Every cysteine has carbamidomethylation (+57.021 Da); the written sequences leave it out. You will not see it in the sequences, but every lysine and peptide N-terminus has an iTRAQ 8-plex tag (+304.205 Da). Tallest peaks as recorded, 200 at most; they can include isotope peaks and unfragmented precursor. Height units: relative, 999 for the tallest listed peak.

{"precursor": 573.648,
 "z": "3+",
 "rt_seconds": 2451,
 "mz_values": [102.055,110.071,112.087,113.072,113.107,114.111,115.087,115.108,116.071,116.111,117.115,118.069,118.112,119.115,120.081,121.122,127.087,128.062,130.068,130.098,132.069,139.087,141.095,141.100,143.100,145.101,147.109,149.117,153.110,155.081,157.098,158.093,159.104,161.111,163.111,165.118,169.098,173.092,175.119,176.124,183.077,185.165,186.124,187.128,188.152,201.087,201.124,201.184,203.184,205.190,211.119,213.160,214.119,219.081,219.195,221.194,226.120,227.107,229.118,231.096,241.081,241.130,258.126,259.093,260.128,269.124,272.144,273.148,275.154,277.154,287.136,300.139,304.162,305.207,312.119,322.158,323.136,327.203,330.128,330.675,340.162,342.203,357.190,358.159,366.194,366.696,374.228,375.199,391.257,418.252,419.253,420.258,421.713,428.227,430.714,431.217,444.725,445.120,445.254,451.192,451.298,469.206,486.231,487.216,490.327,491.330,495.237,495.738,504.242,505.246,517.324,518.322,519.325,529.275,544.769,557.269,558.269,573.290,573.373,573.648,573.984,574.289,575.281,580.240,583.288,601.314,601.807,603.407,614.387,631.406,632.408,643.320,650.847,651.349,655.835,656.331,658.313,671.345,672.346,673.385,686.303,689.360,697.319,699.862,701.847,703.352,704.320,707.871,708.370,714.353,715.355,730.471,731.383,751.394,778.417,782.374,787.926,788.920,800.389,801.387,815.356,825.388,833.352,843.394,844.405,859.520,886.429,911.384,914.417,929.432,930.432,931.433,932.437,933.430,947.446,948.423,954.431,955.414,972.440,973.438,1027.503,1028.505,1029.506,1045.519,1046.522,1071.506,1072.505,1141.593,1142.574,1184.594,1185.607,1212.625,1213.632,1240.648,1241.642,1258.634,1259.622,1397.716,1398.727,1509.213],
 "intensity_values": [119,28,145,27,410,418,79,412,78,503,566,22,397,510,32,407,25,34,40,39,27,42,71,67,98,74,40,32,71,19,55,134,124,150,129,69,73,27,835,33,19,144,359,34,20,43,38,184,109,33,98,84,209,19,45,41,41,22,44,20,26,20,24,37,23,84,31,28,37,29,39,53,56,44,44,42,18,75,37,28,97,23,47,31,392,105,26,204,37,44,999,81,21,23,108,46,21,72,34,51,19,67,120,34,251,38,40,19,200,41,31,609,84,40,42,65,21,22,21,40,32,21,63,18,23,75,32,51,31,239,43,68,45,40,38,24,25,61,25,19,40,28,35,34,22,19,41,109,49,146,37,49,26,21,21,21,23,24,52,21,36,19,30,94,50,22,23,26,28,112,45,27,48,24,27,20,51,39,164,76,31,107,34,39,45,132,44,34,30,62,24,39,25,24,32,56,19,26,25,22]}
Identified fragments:
- 175.119: y1 +R
- 304.162: y2 +E
- 375.199: y3 +A
- 504.242: y4 +E
- 330.675: y5++ +R
- 731.383: y6 +A
- 366.194: y6++
- 430.714: y7++ +E
- 495.237: y8++ +E
- 544.769: y9++ +V
- 601.314: y10++ +L
- 650.847: y11++ +V
- 419.253: b1 +N
- 518.322: b2 +V
- 631.406: b3 +L
- 730.471: b4 +V
- 859.520: b5 +E
- 158.093: y1-NH3
- 287.136: y2-NH3
- 357.190: y3-H2O
- 486.231: y4-H2O
- 487.216: y4-NH3
- 643.320: y5-NH3
- 322.158: y5-NH3++
- 714.353: y6-NH3
- 843.394: y7-NH3
- 421.713: y7-H2O++
- 972.440: y8-NH3
- 1071.506: y9-NH3
- 1184.594: y10-NH3
- 614.387: b3-NH3
- 391.257: a1
- 490.327: a2
- 603.407: a3
- 573.648: precursor+++
- 173.092: internal-EA-CO
- 183.077: internal-EA-H2O
- 185.165: internal-VL-CO
- 201.087: internal-EA
- 201.124: internal-VE-CO
- 213.160: internal-VL
- 229.118: internal-VE
- 231.096: internal-EE-CO
- 241.081: internal-EE-H2O
- 259.093: internal-EE
- 312.119: internal-EEA-H2O
- 330.128: internal-EEA
- 342.203: internal-LVE
- 358.159: internal-VEE
- 428.227: internal-AREA
- 102.055: imm. E
- 112.087: imm. R-NH3
- 305.207: intact tag
- 113.107: reporter ion
- 114.111: reporter ion
- 115.108: reporter ion
- 116.111: reporter ion
- 117.115: reporter ion
- 118.112: reporter ion
- 119.115: reporter ion
- 121.122: reporter ion
- 176.124: y1 13C
- 366.696: y6++ 13C
- 420.258: b1 13C
- 431.217: y7++ 13C
- 491.330: a2 13C
- 495.738: y8++ 13C
- 505.246: y4 13C
- 519.325: b2 13C
- 573.984: precursor+++ 13C
- 601.807: y10++ 13C
- 632.408: b3 13C
- 651.349: y11++ 13C
- 715.355: y6-NH3 13C
- 844.405: y7-NH3 13C
- 973.438: y8-NH3 13C
- 1072.505: y9-NH3 13C
- 1185.607: y10-NH3 13C
Candidates:
- NVLVEEAREAER (99%)
Chemical formula: C65[13C]7H123N22[15N]O25
Bond coverage: 11 of 11
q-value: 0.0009

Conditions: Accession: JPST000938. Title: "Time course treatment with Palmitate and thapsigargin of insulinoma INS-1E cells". Origin (species): Rattus rattus. Peptides were generated by digestion with trypsin. Spectra were recorded on LTQ Orbitrap Velos using HCD fragmentation.